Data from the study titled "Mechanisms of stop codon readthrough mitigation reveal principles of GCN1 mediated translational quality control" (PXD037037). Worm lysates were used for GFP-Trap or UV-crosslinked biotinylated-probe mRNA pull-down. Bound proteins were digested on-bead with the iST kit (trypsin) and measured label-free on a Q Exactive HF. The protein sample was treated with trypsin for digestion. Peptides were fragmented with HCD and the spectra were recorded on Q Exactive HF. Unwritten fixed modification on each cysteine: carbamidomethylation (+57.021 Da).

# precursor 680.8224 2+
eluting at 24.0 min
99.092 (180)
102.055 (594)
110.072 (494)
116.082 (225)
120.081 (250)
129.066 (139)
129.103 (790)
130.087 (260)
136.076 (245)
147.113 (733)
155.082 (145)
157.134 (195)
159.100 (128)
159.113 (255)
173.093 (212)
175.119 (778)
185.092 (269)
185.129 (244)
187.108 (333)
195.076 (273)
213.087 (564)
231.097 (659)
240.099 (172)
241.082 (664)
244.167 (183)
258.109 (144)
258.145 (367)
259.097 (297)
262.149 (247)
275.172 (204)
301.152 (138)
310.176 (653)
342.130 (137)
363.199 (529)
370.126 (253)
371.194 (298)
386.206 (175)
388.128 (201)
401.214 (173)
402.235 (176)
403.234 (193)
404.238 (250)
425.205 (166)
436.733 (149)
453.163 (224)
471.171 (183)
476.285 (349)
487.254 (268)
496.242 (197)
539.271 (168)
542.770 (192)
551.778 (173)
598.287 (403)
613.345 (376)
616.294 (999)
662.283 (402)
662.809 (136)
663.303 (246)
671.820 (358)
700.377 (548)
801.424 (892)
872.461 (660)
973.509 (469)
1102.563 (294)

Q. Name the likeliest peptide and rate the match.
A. {"EEETATSHITSR": 0.99}

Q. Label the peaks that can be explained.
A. {"y11^2+": 616.294, "y7": 801.424, "y1": 175.119, "b2-18": 241.082, "y8": 872.461, "a2": 231.097, "a1": 102.055, "y6": 700.377, "y3": 363.199, "imm(H)": 110.072, "y9": 973.509, "y5": 613.345, "precursor-18^2+": 671.820, "y4": 476.285, "b2": 259.097, "y10": 1102.563, "y9^2+": 487.254, "b3-18": 370.126, "y2": 262.149, "internal-TA": 173.093, "y10-18^2+": 542.770, "b4-18": 471.171, "y7^2+": 401.214, "y10^2+": 551.778, "y8^2+": 436.733, "internal-TA-18": 155.082}